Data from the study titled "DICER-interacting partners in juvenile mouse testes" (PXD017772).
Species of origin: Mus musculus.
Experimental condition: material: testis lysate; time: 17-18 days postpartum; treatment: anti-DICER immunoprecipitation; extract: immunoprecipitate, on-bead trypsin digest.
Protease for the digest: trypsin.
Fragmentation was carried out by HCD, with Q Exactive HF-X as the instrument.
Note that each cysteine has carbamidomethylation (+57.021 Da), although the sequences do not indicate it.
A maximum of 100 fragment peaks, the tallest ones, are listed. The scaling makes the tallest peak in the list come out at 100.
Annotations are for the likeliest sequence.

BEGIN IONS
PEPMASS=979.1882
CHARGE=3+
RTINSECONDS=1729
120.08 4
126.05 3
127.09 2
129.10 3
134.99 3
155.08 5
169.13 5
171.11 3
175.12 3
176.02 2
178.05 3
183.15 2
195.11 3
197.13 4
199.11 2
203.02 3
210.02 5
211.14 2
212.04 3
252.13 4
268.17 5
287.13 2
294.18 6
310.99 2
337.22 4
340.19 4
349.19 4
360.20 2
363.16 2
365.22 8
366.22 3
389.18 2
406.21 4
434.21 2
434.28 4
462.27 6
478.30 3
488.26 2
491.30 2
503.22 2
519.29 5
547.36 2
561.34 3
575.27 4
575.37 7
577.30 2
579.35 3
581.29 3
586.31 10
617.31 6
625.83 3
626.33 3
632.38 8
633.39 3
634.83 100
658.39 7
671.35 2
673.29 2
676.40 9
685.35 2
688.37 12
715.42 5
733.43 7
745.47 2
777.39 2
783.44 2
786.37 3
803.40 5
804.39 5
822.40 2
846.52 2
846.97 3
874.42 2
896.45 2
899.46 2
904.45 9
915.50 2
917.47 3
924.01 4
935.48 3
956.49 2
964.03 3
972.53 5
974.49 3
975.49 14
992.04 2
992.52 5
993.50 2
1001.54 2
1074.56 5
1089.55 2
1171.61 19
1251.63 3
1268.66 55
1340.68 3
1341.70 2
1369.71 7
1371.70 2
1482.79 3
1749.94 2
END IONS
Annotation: 175.12 is y1 +R | 360.20 is y3 +NA | 488.26 is y4 +Q | 688.37 is y6 +LS | 803.40 is y7 +D | 904.45 is y8 +T | 975.49 is y9 +A | 1074.56 is y10 +V | 1171.61 is y11 +P | 586.31 is y11++ | 1268.66 is y12 +P | 634.83 is y12++ | 1369.71 is y13 +T | 685.35 is y13++ | 1482.79 is y14 +L | 1749.94 is y17 +PGL | 924.01 is y18++ +P | 972.53 is y19++ +P | 363.16 is b4 | 434.21 is b5 +A | 822.40 is b9 | 935.48 is b10 +L | 992.52 is b11 +G | 1089.55 is b12 +P | 1340.68 is b15 +PPG | 671.35 is y6-NH3 | 786.37 is y7-NH3 | 577.30 is y11-H2O++ | 1251.63 is y12-NH3 | 625.83 is y12-H2O++ | 626.33 is y12-NH3++ | 915.50 is y18-NH3++ | 964.03 is y19-NH3++ | 992.04 is y20-H2O++ | 503.22 is b6-H2O | 804.39 is b9-H2O | 917.47 is b10-H2O | 974.49 is b11-H2O | 406.21 is a5 | 127.09 is int(GP-CO) | 155.08 is int(GP) | 169.13 is int(PV-CO) | 171.11 is int(LG) | 195.11 is int(PP) | 197.13 is int(PV) | 199.11 is int(TP) | 252.13 is int(GPP) | 268.17 is int(LGP) | 287.13 is int(SGAA) | 294.18 is int(PPV) | 349.19 is int(GPPP) | 365.22 is int(LGPP) | 462.27 is int(PPPGL) | 478.30 is int(PPGLL) | 579.35 is int(PPGLLT) | 581.29 is int(PPVATD) | 120.08 is imm F
Putative peptide: FSGAASTSLLGPPPGLLTPPVATDLSQNAR
Confidence: 0.99
Calculated monoisotopic mass: 2934.5451 Da | Precursor mass error: -0.8 ppm | Matched intensity: 73% | Protein: Cell cycle and apoptosis regulator protein 2 (Ccar2, Q8VDP4) | Protein's organism: Mus musculus | Neutral mass: 2934.543 Da